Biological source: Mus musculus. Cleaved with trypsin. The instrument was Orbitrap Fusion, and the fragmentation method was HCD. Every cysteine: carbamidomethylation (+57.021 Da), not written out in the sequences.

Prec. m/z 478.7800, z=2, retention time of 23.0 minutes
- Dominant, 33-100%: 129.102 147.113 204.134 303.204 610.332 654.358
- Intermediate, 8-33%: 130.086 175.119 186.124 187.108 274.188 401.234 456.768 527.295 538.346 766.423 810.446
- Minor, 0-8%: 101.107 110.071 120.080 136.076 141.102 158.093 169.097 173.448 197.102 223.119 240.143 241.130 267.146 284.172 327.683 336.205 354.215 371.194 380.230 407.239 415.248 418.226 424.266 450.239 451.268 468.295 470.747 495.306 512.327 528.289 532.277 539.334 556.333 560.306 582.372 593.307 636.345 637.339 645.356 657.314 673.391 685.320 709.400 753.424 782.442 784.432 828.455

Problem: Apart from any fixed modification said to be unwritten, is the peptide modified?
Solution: The answer is yes: an acetaldehyde adduct on the N-terminus.

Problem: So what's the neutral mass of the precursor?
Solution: 955.545 Da, where the mass equals 2 times (m/z − 1.00728).

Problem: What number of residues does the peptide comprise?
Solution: Number of residues: 9.

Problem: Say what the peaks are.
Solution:
| m/z | ion |
|---|---|
| 654.358 | b6 |
| 204.134 | y2 |
| 129.102 | y1-H2O |
| 303.204 | y3 |
| 147.113 | y1 |
| 130.086 | y1-NH3 |
| 186.124 | y2-H2O |
| 810.446 | b8 |
| 187.108 | y2-NH3 |
| 753.424 | b7 |
| 539.334 | b5 |
| 327.683 | b6 2+ |
| 267.146 | b2-NH3 |
| 380.230 | b3-NH3 |
| 636.345 | b6-H2O |
| 673.391 | y7 |
| 451.268 | b4-NH3 |
| 415.248 | y8 2+ |
| 468.295 | b4 |
| 560.306 | y6 |
| 637.339 | b6-NH3 |
| 371.194 | internal LAAD |
| 101.107 | imm(K) |
| 418.226 | y4 |
| 284.172 | b2 |

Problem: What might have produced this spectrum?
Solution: (+26.02)-TRLAADVGK, 0.90

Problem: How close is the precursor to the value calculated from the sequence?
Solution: The theoretical value, m/z 478.7798, yields a relative error of +0.4 ppm.

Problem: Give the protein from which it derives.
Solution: ADP/ATP translocase 1 (Slc25a4, P48962), residues 139 to 147 (other genes whose proteins hold it: 1).